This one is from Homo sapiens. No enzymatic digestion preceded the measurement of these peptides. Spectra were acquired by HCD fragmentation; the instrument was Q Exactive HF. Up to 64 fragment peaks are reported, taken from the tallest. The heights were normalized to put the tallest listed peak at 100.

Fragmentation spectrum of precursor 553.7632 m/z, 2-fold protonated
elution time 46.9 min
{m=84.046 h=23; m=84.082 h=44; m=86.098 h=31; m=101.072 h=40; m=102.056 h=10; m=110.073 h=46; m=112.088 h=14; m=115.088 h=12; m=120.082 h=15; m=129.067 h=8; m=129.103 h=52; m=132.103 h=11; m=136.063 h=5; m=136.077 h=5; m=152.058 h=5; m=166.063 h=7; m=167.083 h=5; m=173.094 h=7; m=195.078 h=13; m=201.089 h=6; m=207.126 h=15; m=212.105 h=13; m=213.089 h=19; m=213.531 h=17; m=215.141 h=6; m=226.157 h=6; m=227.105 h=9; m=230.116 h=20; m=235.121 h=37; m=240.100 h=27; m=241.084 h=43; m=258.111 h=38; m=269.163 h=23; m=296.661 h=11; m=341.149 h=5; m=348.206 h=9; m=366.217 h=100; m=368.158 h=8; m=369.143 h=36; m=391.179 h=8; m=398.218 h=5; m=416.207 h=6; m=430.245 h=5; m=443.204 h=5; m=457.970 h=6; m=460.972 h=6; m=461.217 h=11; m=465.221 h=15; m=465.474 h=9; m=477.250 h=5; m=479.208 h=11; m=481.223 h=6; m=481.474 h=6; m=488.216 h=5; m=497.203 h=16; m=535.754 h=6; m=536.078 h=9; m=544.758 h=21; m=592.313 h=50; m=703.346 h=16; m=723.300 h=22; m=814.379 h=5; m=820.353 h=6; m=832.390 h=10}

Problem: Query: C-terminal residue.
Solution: Leucine or isoleucine [L/I].

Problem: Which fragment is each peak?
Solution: 132.103 y1 +L, 269.163 y2 +H, 366.217 y3 +P, 592.313 y5 +PE, 296.661 y5++, 258.111 b2 +QE, 488.216 b8++, 348.206 y3-H2O, 477.250 y4-H2O, 703.346 y6-H2O, 832.390 y7-NH3, 416.207 y7-H2O++, 481.223 y8-NH3++, 240.100 b2-H2O, 241.084 b2-NH3, 368.158 b3-H2O, 369.143 b3-NH3, 497.203 b4-H2O, 723.300 b6-H2O, 820.353 b7-H2O, 479.208 b8-H2O++, 101.072 a1, 230.116 a2, 544.758 precursor-H2O++, 207.126 int PH-CO, 227.105 int EP, 235.121 int PH, 461.217 int PEPH, 84.046 immonium E-H2O, 86.098 immonium L/I, 102.056 immonium E, 110.073 immonium H

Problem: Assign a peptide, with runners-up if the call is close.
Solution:
- QEQEPEPHL: 99%

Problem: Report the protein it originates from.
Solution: Drebrin (DBN1, Q16643), residues 571 to 579.

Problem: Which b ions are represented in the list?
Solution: b2 and b8.

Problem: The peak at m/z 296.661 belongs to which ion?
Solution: The peak at m/z 296.661 belongs to y5++, i.e. the last 5 residues (PEPHL), charge 2+.